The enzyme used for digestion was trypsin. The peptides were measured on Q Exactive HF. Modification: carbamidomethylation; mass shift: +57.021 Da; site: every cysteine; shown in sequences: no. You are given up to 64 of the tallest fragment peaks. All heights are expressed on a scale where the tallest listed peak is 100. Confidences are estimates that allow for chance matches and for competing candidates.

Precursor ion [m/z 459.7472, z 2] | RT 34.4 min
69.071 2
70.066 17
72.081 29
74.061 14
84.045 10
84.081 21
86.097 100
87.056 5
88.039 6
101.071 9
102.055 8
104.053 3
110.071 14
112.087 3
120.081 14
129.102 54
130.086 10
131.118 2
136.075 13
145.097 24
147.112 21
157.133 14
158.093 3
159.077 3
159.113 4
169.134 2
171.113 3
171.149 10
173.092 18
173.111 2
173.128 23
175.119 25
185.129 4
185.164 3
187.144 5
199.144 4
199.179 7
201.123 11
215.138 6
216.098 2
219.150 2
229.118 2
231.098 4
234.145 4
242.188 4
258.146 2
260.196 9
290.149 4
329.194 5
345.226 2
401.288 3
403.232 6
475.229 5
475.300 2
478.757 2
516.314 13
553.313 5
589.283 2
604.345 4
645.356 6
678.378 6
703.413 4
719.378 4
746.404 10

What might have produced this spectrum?
TATELLDR
Posterior probability: 0.99

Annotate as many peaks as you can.
immonium L/I = 86.097; y1 = 175.119; a2 = 145.097; b2 = 173.092; a1 = 74.061; y4 = 516.314; immonium E-H2O = 84.045; y6 = 746.404; immonium E = 102.055; immonium D = 88.039; y3 = 403.232; y5 = 645.356; y2 = 290.149; immonium R-NH3 = 112.087; y1-NH3 = 158.093

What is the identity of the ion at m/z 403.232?
The signal at m/z 403.232 corresponds to y3, namely the last 3 residues (LDR), charge 1+.

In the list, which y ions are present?
y1, y2, y3, y4, y5 and y6.